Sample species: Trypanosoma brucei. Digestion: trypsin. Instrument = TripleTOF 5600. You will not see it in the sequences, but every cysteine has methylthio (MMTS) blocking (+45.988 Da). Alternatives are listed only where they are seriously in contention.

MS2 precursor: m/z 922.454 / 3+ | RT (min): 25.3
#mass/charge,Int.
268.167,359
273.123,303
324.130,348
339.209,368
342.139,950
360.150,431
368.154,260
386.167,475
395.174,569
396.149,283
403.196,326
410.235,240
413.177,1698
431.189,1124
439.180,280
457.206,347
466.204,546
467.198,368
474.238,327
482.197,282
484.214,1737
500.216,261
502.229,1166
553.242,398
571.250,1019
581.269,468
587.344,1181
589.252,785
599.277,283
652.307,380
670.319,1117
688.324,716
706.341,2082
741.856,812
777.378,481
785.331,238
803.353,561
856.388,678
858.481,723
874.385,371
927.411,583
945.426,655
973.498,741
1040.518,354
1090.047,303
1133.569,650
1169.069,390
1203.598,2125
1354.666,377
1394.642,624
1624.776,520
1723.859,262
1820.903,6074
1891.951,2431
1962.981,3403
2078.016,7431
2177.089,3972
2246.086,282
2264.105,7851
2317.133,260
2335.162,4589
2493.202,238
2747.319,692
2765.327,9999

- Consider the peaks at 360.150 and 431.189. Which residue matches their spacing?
  Difference 71.039, in line with alanine (A) (residue mass 71.037).

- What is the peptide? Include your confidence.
  ASGGSAASVDAAPVAAAPPEDDRDAVIER
Estimated probability: 99%
Close rivals: none close

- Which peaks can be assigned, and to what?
  268.17 [int. APV]; 273.12 [b4]; 342.14 [b5-H2O]; 360.15 [b5]; 403.20 [a6]; 410.24 [int. PVAAA]; 413.18 [b6-H2O]; 431.19 [b6]; 439.18 [int. PPED]; 484.21 [b7-H2O]; 502.23 [b7]; 571.25 [b8-H2O]; 587.34 [y5]; 589.25 [b8]; 670.32 [b9-H2O]; 688.32 [b9]; 706.34 [y12++]; 741.86 [y13++]; 777.38 [y14++]; 785.33 [b10-H2O]; 803.35 [b10]; 856.39 [b11-H2O]; 858.48 [y7]; 874.39 [b11]; 927.41 [b12-H2O]; 945.43 [b12]; 973.50 [y8]; 1203.60 [y24++]; 1354.67 [b17]; 1394.64 [y12-NH3]; 1624.78 [y15]; 1723.86 [y16]; 1820.90 [y17]; 1891.95 [y18]; 1962.98 [y19]; 2078.02 [y20]; 2177.09 [y21]; 2246.09 [y22-H2O]; 2264.11 [y22]; 2317.13 [y23-H2O]; 2335.16 [y23]; 2493.20 [y25]; 2765.33 [prec]

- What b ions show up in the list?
  b4, b5, b6, b7, b8, b9, b10, b11, b12 and b17.

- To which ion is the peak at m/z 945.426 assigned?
  Identity of m/z 945.426: b12 - the first 12 residues (ASGGSAASVDAA), charge 1+.